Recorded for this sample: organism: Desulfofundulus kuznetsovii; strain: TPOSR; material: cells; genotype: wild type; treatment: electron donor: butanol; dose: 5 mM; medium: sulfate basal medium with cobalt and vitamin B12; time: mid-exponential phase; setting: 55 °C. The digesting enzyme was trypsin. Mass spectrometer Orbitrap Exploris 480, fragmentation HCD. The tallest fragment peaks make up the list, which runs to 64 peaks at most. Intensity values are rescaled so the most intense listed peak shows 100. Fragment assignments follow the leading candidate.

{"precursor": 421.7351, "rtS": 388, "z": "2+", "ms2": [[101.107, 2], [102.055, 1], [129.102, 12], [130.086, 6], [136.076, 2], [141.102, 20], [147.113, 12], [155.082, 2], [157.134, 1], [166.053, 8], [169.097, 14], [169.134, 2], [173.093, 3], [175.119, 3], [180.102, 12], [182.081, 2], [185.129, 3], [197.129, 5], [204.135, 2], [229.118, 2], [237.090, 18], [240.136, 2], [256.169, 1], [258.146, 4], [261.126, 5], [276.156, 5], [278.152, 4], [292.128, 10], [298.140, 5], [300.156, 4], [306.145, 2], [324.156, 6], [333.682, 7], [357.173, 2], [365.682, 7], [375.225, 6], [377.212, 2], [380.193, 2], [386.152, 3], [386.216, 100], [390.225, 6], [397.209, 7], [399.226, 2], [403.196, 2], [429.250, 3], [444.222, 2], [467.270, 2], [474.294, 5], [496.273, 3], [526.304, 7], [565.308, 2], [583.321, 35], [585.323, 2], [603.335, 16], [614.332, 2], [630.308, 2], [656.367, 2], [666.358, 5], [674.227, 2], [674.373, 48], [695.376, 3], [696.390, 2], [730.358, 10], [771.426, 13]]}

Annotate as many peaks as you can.
  147.113 y1 +K
  276.156 y2 +E
  375.225 y3 +V
  474.294 y4 +V
  603.335 y5 +E
  674.373 y6 +A
  771.426 y7 +P
  386.216 y7 2+
  169.097 b2 +AP
  240.136 b3 +A
  129.102 y1-H2O
  130.086 y1-NH3
  258.146 y2-H2O
  585.323 y5-H2O
  656.367 y6-H2O
  377.212 y7-H2O 2+
  141.102 a2
  229.118 EV internal
  298.140 PAE internal
  300.156 AEV internal
  397.209 PAEV internal
  399.226 AEVV internal
  101.107 imm K
  102.055 imm E

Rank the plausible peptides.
{"APAEVVEK": 0.99}